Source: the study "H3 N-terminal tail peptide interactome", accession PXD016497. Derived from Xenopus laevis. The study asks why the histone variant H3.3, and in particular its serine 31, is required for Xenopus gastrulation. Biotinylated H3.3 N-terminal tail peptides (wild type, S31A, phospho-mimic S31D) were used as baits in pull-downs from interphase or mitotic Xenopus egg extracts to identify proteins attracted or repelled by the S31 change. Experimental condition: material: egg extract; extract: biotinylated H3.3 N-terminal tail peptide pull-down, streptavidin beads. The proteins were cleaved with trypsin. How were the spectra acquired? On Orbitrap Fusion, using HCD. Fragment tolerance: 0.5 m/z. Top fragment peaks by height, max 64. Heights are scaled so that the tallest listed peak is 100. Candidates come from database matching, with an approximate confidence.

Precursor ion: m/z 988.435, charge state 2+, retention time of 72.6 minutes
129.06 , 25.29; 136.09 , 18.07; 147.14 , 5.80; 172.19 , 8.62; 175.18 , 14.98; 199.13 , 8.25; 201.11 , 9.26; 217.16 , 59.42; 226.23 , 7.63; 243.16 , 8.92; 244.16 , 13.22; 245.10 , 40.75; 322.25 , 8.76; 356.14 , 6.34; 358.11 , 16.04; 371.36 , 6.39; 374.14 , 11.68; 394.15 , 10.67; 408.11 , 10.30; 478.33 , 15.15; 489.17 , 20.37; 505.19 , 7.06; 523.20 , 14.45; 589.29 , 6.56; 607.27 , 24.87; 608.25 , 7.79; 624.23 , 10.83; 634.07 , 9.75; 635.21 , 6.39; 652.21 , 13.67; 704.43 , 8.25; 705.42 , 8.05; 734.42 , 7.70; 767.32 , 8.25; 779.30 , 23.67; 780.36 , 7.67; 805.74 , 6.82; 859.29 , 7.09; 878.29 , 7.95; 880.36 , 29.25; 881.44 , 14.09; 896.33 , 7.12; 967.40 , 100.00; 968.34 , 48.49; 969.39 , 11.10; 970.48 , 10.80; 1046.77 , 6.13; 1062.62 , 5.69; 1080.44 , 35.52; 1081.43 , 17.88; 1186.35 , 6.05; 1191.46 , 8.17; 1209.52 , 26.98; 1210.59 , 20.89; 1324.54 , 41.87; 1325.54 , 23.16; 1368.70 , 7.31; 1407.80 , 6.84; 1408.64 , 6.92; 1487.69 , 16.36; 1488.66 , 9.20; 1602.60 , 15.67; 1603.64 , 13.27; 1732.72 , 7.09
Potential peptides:
#1 MLEDYDEISTGDEGVFR - confident, 99%
Calculated monoisotopic mass: 1974.8517 Da | Cleavages seen: 13 of 16 | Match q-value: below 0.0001
Fragment assignments: y1 175.18, y2 322.25, y4 478.33, y5 607.27, y7 779.30, y8 880.36, y9 967.40, y10 1080.44, y11 1209.52, y12 1324.54, y13 1487.69, y14 1602.60, b2 245.10, b3 374.14, b4 489.17, b5 652.21, b6 767.32, b7 896.33, y5-H2O 589.29, y10-H2O 1062.62, y11-H2O 1191.46, b3-H2O 356.14, b5-H2O 634.07, b7-H2O 878.29, a2 217.16, a5 624.23, Y immonium 136.09, y5 13C 608.25, y7 13C 780.36, y8 13C 881.44, y9 13C 968.34, y10 13C 1081.43, y11 13C 1210.59, y12 13C 1325.54, y13 13C 1488.66, y14 13C 1603.64